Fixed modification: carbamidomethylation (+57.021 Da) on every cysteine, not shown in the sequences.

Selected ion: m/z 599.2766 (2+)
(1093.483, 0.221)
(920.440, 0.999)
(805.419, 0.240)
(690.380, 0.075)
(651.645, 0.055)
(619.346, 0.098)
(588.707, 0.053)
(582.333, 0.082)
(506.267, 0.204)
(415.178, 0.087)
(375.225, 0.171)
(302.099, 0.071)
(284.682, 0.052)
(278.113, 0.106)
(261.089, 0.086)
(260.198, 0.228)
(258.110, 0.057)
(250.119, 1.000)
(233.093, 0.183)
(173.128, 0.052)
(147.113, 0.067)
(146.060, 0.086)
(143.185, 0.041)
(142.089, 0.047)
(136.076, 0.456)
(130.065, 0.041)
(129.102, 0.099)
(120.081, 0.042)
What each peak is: y1-H2O (129.102), imm(Y) (136.076), y1 (147.113), a2 (250.119), y2 (260.198), b2-NH3 (261.089), b2 (278.113), int. DDA (302.099), y3 (375.225), y4 (506.267), y5 (619.346), y6 (690.380), y7 (805.419), y8 (920.440)
Assignment: NYDDALMDLK
ID confidence: 99%
Not ruled out: none
Mods: none
Elemental formula: C51H80N12O19S
Intensity explained: 78%
Precursor neutral mass: 1196.539 Da
Residues whose order the peaks leave open: N1-Y2

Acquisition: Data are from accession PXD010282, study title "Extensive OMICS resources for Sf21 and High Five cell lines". The study's record names Spodoptera frugiperda and Trichoplusia ni. The protease used was trypsin. The software merged each recognised isotope cluster into one peak at charge 1.